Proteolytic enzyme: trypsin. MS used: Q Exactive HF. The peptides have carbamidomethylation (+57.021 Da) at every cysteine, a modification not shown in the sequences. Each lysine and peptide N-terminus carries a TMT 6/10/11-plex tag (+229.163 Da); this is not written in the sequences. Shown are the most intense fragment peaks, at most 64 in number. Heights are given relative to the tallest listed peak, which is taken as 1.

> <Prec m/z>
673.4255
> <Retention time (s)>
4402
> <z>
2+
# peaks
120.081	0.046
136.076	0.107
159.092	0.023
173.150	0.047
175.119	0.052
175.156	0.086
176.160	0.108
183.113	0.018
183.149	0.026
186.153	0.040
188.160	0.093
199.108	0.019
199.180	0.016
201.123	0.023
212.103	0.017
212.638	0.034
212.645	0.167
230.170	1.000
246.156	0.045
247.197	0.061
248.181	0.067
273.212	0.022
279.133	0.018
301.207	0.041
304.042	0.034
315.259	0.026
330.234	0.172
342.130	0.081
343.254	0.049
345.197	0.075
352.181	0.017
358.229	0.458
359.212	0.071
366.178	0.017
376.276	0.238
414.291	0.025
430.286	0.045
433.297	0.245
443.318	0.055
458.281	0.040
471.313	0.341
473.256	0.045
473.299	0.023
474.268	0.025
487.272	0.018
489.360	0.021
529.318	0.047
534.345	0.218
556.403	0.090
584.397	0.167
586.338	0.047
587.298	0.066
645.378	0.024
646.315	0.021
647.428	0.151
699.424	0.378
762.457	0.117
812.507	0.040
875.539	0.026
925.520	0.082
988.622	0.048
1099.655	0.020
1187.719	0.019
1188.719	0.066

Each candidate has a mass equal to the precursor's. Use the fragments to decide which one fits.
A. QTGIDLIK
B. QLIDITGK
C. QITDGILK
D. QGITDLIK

Which one? B, QLIDITGK.

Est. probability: 99%
Peaks accounted for: 230.170 is intact tag | 358.229 is b1+ | 699.424 is b4+ | 471.313 is b2+ | 433.297 is y2+ | 376.276 is y1+ | 534.345 is y3+ | 330.234 is a1+ | 584.397 is b3+ | 647.428 is y4+ | 762.457 is y5+ | 556.403 is a3+ | 443.318 is a2+ | 988.622 is y7+ | 812.507 is b5+ | 875.539 is y6+